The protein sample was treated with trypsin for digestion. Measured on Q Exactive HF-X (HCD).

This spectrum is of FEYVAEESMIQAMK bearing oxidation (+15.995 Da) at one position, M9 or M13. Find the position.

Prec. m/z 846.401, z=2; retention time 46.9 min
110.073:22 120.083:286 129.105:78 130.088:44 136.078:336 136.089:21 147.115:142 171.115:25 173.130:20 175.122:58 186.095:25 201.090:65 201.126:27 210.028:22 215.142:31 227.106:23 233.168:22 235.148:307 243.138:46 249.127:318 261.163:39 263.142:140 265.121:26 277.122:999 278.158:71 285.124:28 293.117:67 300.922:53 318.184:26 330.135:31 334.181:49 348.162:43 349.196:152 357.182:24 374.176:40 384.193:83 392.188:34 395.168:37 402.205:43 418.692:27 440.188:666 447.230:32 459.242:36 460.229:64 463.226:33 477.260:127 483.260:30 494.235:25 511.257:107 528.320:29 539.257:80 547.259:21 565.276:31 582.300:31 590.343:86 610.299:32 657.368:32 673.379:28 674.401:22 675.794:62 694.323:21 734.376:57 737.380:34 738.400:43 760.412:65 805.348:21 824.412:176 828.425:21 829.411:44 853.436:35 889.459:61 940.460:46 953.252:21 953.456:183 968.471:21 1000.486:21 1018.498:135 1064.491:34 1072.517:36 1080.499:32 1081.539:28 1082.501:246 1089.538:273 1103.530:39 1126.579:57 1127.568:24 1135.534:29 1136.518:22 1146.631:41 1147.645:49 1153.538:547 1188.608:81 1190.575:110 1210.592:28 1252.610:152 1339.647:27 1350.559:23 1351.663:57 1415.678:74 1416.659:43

The observation of y3 at 349.196, y4 at 477.260 and y5 at 590.343 is consistent with M9 and inconsistent with M13. Answer: M9 (FEYVAEESM(ox)IQAMK).

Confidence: 99%
Explained peaks: 120.083 is imm F | 129.105 is y1-H2O | 130.088 is y1-NH3 | 136.078 is imm Y | 147.115 is y1 | 171.115 is int(VA) | 201.090 is int(AE) | 235.148 is int(YV-CO) | 249.127 is a2 | 263.142 is int(YV) | 265.121 is int(EY-CO) | 277.122 is b2 | 278.158 is y2 | 293.117 is int(EY) | 330.135 is int(AEE) | 334.181 is int(YVA) | 348.162 is int(SM(ox)I) | 349.196 is y3 | 374.176 is int(EYV-H2O) | 392.188 is int(EYV) | 440.188 is b3 | 459.242 is y4-H2O | 460.229 is y4-NH3 | 463.226 is int(EYVA) | 477.260 is y4 | 539.257 is b4 | 582.300 is a5 | 590.343 is y5 | 610.299 is b5 | 673.379 is y6-CH4SO | 737.380 is y6 | 760.412 is y7-CH4SO | 824.412 is y7 | 889.459 is y8-CH4SO | 953.456 is y8 | 1018.498 is y9-CH4SO | 1064.491 is y9-H2O | 1082.501 is y9 | 1089.538 is y10-CH4SO | 1135.534 is y10-H2O | 1136.518 is y10-NH3 | 1153.538 is y10 | 1188.608 is y11-CH4SO | 1252.610 is y11 | 1415.678 is y12